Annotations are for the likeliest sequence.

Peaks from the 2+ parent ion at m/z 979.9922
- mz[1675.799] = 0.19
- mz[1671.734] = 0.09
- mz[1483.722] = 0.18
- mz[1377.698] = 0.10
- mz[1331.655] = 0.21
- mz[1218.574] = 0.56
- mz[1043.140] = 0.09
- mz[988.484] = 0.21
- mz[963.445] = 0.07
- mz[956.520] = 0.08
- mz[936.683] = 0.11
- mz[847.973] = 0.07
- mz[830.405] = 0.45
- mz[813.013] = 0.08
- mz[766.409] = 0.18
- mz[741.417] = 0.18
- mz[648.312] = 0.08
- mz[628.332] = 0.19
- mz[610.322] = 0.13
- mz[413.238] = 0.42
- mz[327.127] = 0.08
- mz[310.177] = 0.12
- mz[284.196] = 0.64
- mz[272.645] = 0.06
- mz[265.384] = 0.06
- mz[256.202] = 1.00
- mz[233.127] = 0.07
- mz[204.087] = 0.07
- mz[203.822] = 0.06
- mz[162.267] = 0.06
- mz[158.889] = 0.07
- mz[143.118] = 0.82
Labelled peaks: 310.177 [y2], 830.405 [y6], 988.484 [y8], 1218.574 [y10], 1331.655 [y11], 1675.799 [y14], 284.196 [b2], 413.238 [b3], 628.332 [b5], 741.417 [b6], 610.322 [b5-18], 143.118 [a1], 256.202 [a2]
Match: (cam)-ILESQIETGTPYM(ox)LYK
Match confidence: toss-up
Neutral mass: 1957.970 Da

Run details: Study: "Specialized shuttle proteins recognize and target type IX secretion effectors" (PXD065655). The sample was taken from Flavobacterium johnsoniae. Recorded for this sample: strain: CJ1827 (streptomycin-resistant derivative of ATCC 17061); material: cell lysate; medium: Casitone Yeast Extract (CYE); extract: anti-GFP co-immunoprecipitation after DSSO cross-linking. Protease: trypsin. Data were collected on Q Exactive Plus. The peak lists were processed by MaxQuant, which moves fragments of known charge to their 1+ m/z.